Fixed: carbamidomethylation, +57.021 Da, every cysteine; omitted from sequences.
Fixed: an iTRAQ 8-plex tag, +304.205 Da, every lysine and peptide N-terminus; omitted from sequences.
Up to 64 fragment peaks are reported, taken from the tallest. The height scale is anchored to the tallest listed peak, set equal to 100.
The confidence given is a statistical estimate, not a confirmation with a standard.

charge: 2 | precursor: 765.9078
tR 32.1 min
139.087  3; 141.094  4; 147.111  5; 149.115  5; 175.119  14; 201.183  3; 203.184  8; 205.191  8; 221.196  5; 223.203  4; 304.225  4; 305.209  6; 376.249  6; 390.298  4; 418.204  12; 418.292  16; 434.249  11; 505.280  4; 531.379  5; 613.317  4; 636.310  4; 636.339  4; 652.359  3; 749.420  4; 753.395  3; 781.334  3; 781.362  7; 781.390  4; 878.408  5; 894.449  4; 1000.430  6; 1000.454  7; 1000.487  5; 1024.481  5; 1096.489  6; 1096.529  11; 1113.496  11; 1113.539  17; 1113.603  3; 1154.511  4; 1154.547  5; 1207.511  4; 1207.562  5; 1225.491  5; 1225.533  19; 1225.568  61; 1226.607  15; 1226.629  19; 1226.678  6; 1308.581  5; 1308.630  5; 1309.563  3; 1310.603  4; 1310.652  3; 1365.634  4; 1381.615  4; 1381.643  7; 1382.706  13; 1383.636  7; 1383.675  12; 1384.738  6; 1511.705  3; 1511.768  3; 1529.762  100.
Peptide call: LISGNEYQFR
Est. probability: 90%
Modified residues: only the fixed ones | Precursor error: -8.8 ppm | Share of listed intensity explained: 13% | Bond coverage: 4 of 9 | Source protein: Titin (TTN, A0ABI8A553) | Location: 30259-30268 | Taxon: Felis catus | Residues the ladder does not order: S3-E6, Y7-F9
Fragment annotation:
139.087  3 none; 141.094  4 none; 147.111  5 none; 149.115  5 none; 175.119  14 y(1); 201.183  3 none; 203.184  8 none; 205.191  8 none; 221.196  5 none; 223.203  4 none; 304.225  4 none; 305.209  6 none; 376.249  6 none; 390.298  4 a(1); 418.204  12 none; 418.292  16 b(1); 434.249  11 none; 505.280  4 none; 531.379  5 b(2); 613.317  4 y(4); 636.310  4 none; 636.339  4 none; 652.359  3 none; 749.420  4 none; 753.395  3 none; 781.334  3 none; 781.362  7 none; 781.390  4 none; 878.408  5 none; 894.449  4 none; 1000.430  6 none; 1000.454  7 y(8); 1000.487  5 none; 1024.481  5 none; 1096.489  6 y(9)-17; 1096.529  11 none; 1113.496  11 none; 1113.539  17 y(9); 1113.603  3 none; 1154.511  4 none; 1154.547  5 none; 1207.511  4 none; 1207.562  5 none; 1225.491  5 none; 1225.533  19 none; 1225.568  61 none; 1226.607  15 none; 1226.629  19 none; 1226.678  6 none; 1308.581  5 none; 1308.630  5 none; 1309.563  3 none; 1310.603  4 none; 1310.652  3 none; 1365.634  4 none; 1381.615  4 none; 1381.643  7 none; 1382.706  13 none; 1383.636  7 none; 1383.675  12 none; 1384.738  6 none; 1511.705  3 none; 1511.768  3 none; 1529.762  100 none.

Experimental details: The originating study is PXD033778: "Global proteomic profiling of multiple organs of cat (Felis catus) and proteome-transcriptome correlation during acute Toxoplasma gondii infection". The origin of the sample is Felis catus. Sample conditions: time: 7 days post-infection. The enzyme used for digestion was trypsin. The measurements were made on TripleTOF 5600.